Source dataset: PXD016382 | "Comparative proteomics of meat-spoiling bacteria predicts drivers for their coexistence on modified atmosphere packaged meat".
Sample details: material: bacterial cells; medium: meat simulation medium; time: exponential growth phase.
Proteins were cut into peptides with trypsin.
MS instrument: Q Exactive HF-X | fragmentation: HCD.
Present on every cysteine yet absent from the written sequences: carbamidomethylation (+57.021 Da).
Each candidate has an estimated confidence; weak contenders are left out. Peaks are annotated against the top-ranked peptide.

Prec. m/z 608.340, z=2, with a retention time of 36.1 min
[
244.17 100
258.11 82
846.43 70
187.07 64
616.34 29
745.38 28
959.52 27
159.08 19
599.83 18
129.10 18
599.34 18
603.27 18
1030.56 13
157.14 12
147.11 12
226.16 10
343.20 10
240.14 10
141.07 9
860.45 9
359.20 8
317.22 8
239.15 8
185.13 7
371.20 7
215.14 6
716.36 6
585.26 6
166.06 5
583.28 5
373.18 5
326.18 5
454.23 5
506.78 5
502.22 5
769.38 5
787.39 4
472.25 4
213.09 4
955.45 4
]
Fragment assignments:
y1+ 147.11
y3+ 317.22
y8+ 860.45
y9+ 959.52
b2-H2O+ 239.15
b2-NH3+ 240.14
b4-NH3+ 454.23
b5-NH3+ 583.28
p-H2O++ 599.34
p-NH3++ 599.83
Likeliest peptide: QKVDELADGLK (prob. 90%)
Formula: C52H90N14O19
Calculated monoisotopic mass: 1214.6507 Da
Explained intensity: 17%
Cleavages seen: 4 of 10
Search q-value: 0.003
Measured neutral mass: 1214.665 Da
Residues whose order the peaks leave open: Q1-K2, D4-D8, G9-L10